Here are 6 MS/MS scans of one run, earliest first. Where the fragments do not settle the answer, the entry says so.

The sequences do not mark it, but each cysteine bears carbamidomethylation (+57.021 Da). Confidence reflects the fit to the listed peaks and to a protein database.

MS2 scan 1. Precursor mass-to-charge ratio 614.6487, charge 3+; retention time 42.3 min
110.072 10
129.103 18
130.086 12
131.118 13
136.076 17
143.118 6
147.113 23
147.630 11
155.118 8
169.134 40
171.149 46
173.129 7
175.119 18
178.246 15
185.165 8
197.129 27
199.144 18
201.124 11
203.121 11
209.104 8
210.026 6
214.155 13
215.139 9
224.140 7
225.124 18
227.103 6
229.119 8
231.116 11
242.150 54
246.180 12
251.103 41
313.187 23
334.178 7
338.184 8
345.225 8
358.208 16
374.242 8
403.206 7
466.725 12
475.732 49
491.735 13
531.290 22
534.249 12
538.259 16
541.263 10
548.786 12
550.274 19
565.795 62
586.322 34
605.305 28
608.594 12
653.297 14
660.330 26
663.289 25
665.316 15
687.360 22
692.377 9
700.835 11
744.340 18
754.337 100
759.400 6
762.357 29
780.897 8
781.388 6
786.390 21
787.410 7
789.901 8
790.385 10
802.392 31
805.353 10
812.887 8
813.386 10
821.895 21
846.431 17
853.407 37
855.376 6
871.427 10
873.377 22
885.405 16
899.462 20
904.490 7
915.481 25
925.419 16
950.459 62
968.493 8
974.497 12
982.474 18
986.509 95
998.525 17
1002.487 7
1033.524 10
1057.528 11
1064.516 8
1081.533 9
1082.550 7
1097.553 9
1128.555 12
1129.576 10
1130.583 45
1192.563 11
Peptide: VVEIAHAM[Oxidation]GASVEGELGR selected as M+1, 99%
What each peak is: 171.149 (a2); 660.330 (y6); 531.290 (y5); 821.895 (y16^2); 899.462 (y9-H2O); 175.119 (y1); 199.144 (b2); 846.431 (y8); 665.316 (y13^2); 974.497 (y10); 700.835 (y14^2); 1057.528 (y11-CH4SO); 1192.563 (y12); 110.072 (immonium H); 871.427 (y17^2); 813.386 (y16-NH3^2); 812.887 (y16-H2O^2); 345.225 (y3); 1064.516 (b11-H2O); 789.901 (y16-CH4SO^2); 759.400 (y7)

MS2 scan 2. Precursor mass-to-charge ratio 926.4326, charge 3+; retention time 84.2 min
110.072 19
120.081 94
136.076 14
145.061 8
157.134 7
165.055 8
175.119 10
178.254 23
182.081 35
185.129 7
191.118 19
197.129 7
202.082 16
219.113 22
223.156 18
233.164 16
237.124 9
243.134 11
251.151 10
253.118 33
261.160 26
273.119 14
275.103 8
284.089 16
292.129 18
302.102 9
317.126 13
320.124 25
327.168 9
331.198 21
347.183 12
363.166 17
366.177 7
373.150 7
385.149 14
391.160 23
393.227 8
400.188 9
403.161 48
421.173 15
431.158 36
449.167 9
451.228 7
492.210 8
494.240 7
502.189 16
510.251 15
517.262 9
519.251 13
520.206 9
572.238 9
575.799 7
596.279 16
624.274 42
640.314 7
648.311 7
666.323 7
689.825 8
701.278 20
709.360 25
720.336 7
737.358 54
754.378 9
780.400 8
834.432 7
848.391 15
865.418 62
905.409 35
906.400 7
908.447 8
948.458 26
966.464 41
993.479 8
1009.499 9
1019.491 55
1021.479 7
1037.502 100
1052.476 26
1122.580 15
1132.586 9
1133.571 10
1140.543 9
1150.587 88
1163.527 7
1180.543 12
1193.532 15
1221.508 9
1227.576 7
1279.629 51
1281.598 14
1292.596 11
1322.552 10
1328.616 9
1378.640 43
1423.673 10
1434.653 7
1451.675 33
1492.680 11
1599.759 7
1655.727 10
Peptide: no confident match

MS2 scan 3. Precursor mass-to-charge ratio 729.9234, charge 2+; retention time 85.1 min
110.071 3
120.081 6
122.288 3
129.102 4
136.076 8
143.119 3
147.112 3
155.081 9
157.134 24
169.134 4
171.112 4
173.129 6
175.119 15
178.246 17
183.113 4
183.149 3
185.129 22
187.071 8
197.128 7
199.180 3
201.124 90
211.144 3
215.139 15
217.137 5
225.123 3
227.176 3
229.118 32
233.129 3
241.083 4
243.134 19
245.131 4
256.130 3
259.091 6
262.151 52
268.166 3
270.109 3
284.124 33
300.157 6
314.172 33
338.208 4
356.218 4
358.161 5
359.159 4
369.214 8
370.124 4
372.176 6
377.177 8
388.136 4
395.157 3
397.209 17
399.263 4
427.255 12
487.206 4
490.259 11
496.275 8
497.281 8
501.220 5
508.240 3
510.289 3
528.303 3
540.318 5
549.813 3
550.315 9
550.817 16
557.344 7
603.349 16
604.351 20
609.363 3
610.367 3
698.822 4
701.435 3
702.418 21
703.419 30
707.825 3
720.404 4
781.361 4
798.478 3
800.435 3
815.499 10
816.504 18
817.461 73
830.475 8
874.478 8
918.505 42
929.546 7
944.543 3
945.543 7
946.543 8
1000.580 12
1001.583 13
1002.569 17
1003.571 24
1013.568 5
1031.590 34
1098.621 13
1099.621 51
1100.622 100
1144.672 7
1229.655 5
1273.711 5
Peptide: AIEILTPYPALTR selected as M+1, 99%
What each peak is: 817.461 (y7); 918.505 (y8); 1031.590 (y9); 314.172 (b3); 157.134 (a2); 185.129 (b2); 175.119 (y1); 427.255 (b4); 136.076 (immonium Y); 557.344 (y5); 1144.672 (y10); 1273.711 (y11); 540.318 (y5-NH3); 399.263 (a4); 720.404 (y6); 338.208 (internal IEI-H2O); 356.218 (internal IEI); 800.435 (y7-NH3)

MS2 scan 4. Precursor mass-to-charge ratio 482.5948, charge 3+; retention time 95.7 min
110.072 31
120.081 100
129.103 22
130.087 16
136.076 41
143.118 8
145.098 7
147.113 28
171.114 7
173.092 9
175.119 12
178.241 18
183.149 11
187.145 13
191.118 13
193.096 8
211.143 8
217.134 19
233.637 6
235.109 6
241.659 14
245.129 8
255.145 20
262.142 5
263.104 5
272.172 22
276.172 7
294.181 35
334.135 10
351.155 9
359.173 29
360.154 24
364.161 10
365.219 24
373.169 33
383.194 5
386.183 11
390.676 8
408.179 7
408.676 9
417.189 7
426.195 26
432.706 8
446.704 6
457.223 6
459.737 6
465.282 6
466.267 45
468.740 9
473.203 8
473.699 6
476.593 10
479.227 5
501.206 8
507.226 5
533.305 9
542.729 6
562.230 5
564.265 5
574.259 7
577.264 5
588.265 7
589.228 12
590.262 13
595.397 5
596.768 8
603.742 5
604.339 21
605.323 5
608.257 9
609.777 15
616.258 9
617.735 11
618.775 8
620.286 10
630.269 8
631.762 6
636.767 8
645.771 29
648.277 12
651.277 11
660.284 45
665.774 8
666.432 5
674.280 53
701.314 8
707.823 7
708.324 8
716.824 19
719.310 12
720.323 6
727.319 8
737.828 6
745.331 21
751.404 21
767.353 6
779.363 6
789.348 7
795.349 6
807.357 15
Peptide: ETLGVELALPLPR plus a calcium ion in place of two protons (+37.947 Da), site not determined, 40%
What each peak is: 272.172 (y2); 255.145 (y2-NH3); 241.659 (y4^2); 175.119 (y1); 476.593 (precursor-H2O^3); 465.282 (y4-NH3); 595.397 (y5); 383.194 (b4-H2O); 666.432 (y6)

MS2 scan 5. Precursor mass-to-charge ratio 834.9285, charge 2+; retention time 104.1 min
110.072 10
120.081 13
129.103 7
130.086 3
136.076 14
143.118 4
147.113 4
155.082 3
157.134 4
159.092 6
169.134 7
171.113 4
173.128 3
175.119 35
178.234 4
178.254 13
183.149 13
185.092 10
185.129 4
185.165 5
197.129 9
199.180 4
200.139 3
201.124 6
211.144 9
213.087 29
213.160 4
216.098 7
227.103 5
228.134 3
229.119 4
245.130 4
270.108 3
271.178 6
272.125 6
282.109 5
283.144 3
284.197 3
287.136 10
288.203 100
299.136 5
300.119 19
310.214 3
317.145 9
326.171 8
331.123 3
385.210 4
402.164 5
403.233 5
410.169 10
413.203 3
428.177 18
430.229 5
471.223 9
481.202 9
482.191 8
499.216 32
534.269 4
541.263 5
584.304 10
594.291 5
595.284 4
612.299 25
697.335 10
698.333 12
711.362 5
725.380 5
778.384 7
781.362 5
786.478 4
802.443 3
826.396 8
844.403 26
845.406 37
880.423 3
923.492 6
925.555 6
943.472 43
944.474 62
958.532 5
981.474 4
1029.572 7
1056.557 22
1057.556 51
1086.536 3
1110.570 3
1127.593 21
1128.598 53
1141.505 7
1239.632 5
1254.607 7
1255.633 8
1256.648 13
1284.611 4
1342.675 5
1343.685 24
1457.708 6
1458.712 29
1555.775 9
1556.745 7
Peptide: IPDSQAIVFYMDIR selected as M+1, 99%
What each peak is: 288.203 (y2); 944.474 (y7 13C); 1128.598 (y9 13C); 1057.556 (y8 13C); 943.472 (y7); 845.406 (y6 13C); 175.119 (y1); 499.216 (internal PDSQA); 1458.712 (y12 13C); 844.403 (y6); 612.299 (b6); 1343.685 (y11 13C); 1056.557 (y8); 1127.593 (y9); 300.119 (internal PDS); 428.177 (internal PDSQ); 136.076 (immonium Y); 183.149 (a2); 120.081 (immonium F); 698.333 (y5 13C); 584.304 (a6); 697.335 (y5); 287.136 (internal SQA); 211.144 (b2); 326.171 (b3); 826.396 (y6-H2O); 1457.708 (y12); 271.178 (y2-NH3); 402.164 (internal DSQA); 403.233 (y3); 1342.675 (y11); 594.291 (b6-H2O); 282.109 (internal PDS-H2O); 725.380 (b7); 541.263 (b5); 534.269 (y4); 385.210 (a4); 413.203 (b4); 331.123 (internal DSQ); 284.197 (internal AIV); 1110.570 (y9-NH3)

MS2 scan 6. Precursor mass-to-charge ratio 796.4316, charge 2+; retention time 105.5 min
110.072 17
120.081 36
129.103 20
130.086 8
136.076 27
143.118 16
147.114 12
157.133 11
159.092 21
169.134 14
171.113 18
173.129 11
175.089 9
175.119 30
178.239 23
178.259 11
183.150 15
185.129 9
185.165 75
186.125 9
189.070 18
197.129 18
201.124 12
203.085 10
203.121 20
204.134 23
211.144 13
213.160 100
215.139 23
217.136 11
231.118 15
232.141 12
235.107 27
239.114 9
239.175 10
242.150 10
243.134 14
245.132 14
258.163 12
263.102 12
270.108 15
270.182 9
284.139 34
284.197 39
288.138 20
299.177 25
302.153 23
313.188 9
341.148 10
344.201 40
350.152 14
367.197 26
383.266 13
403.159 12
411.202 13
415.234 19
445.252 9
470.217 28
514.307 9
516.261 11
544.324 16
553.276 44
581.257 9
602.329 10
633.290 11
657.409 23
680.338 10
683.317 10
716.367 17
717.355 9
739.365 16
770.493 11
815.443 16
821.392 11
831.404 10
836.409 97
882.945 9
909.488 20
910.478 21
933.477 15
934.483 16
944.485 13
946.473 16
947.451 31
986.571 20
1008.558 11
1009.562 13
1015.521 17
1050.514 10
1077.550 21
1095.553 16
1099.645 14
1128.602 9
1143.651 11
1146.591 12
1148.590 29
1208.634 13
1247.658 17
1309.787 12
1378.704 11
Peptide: VLMVALQPWWYGK selected as M+1, 99%
What each peak is: 213.160 (b2); 836.409 (y6); 185.165 (a2); 553.276 (y4); 344.201 (b3); 284.197 (internal VAL); 947.451 (y7-NH3); 1148.590 (y9); 470.217 (internal PWW); 136.076 (immonium Y); 367.197 (y3); 302.153 (internal MVA); 204.134 (y2); 159.092 (immonium W); 1077.550 (y8); 129.103 (y1-H2O); 1247.658 (y10); 147.114 (y1); 1378.704 (y11); 186.125 (y2-H2O); 514.307 (b5); 313.188 (internal ALQ); 130.086 (y1-NH3)

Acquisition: The sample derives from Moorella thermoacetica ATCC 39073. Sample conditions: strain: ATCC 39073. The digestion used trypsin. Data were collected with HCD fragmentation on Orbitrap Fusion Lumos.